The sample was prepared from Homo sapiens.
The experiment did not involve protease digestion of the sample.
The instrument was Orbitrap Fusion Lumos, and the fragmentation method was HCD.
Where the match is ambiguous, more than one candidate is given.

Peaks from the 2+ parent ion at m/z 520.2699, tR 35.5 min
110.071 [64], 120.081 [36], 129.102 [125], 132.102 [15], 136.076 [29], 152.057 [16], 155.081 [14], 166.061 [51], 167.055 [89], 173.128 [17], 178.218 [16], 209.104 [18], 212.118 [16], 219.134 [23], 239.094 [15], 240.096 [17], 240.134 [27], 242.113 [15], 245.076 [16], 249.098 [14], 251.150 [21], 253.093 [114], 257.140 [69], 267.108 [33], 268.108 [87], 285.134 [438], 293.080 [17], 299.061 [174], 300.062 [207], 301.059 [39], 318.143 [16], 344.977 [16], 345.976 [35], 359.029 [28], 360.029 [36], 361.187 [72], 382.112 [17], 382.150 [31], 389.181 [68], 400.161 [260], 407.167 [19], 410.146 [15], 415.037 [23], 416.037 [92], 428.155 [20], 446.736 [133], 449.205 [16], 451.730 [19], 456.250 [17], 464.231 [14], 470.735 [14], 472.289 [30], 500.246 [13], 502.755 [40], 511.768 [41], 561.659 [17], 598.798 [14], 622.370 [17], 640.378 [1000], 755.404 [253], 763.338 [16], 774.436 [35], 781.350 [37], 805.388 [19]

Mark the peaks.
y2 219.134
y4 472.289
y6 640.378
y7 755.404
y8++ 446.736
b2 285.134
b3 400.161
y6-H2O 622.370
b3-H2O 382.150
a2 257.140
internal-HD 253.093
imm. H 110.071
imm. F 120.081

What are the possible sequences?
FHDPAPRTV (prob. 99%)